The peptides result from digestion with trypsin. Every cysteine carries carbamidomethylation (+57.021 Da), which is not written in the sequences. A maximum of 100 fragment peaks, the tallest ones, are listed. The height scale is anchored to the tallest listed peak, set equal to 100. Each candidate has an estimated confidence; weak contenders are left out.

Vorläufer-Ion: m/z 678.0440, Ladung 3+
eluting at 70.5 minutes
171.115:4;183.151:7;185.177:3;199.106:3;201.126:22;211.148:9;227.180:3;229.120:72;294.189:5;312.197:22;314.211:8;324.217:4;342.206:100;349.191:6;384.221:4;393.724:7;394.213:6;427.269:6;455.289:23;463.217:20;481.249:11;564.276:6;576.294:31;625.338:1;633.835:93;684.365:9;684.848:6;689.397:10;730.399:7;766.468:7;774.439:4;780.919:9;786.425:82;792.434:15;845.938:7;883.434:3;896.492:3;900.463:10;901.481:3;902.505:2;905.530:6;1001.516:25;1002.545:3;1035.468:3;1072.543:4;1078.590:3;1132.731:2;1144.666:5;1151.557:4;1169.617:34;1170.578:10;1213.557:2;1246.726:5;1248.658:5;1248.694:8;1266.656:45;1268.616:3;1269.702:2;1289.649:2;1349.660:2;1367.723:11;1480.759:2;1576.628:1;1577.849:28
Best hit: DLLLPITPPATNPLLQCR 0.99
Elemental formula: C91H154N24O26S; Error: -4.2 ppm; Bond coverage: 14 of 17; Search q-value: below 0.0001; Precursor neutral mass: 2031.110 Da
Peak labels:
* 171.115 = TP-CO internal
* 183.151 = LP-CO internal
* 199.106 = TP internal
* 201.126 = a2
* 211.148 = LP internal
* 227.180 = LL internal
* 229.120 = b2
* 312.197 = PIT internal
* 314.211 = a3
* 342.206 = b3
* 393.724 = y6++
* 455.289 = b4
* 463.217 = y3
* 576.294 = y4
* 625.338 = y11-NH3++
* 633.835 = y11++
* 684.365 = y12++
* 689.397 = y5
* 766.468 = b7
* 780.919 = y14-NH3++
* 786.425 = y6
* 845.938 = y15++
* 883.434 = y7-NH3
* 900.463 = y7
* 901.481 = y7 iso1
* 902.505 = y16++
* 1001.516 = y8
* 1072.543 = y9
* 1151.557 = y10-H2O
* 1169.617 = y10
* 1246.726 = b12
* 1248.658 = y11-H2O
* 1266.656 = y11
* 1349.660 = y12-H2O
* 1367.723 = y12
* 1480.759 = y13
* 1577.849 = y14